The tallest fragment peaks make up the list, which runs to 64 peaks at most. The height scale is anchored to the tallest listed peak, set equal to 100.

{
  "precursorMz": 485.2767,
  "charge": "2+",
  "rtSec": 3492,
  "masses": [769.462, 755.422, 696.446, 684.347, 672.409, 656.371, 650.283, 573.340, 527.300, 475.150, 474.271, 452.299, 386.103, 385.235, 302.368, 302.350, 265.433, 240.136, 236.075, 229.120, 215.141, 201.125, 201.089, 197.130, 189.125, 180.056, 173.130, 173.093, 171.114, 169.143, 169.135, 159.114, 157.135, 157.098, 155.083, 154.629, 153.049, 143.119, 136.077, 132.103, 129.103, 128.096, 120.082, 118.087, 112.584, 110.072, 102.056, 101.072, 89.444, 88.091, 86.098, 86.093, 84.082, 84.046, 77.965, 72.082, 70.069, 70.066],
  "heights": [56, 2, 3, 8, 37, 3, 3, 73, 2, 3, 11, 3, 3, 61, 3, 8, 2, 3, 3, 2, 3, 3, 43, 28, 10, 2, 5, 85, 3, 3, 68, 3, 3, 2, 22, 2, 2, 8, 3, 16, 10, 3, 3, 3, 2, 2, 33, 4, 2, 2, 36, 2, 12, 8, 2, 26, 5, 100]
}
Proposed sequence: AEPVVREGL (0.99)
Formula: C42H72N12O14 | Monoisotopic mass: 968.5291 Da | Precursor mass error: +10.0 ppm | Intensity explained: 81% | Protein match: Thioredoxin domain-containing protein 17 (TXNDC17, Q9BRA2) | Precursor neutral mass: 968.539 Da
Explained peaks:
| m/z | ion |
|---|---|
| 70.07 | imm(P) |
| 72.08 | imm(V) |
| 84.05 | imm(E-H2O) |
| 86.10 | imm(L/I) |
| 102.06 | imm(E) |
| 132.10 | y1 |
| 169.14 | internal PV-CO |
| 171.11 | y2-H2O |
| 173.09 | a2 |
| 189.13 | y2 |
| 197.13 | internal PV |
| 201.09 | b2 |
| 385.24 | y7^2+ |
| 452.30 | internal PVVR |
| 474.27 | y4 |
| 573.34 | y5 |
| 672.41 | y6 |
| 769.46 | y7 |

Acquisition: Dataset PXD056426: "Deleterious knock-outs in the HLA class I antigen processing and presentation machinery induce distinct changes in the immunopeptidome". organism=Homo sapiens. Experimental condition: strain: HAP1; material: cultured cells; extract: HLA class I immunopeptides (W6/32 immunoprecipitation). Data were acquired on peptides that had not been treated with a protease. The measurements used Q Exactive HF as the mass spectrometer and HCD for fragmentation.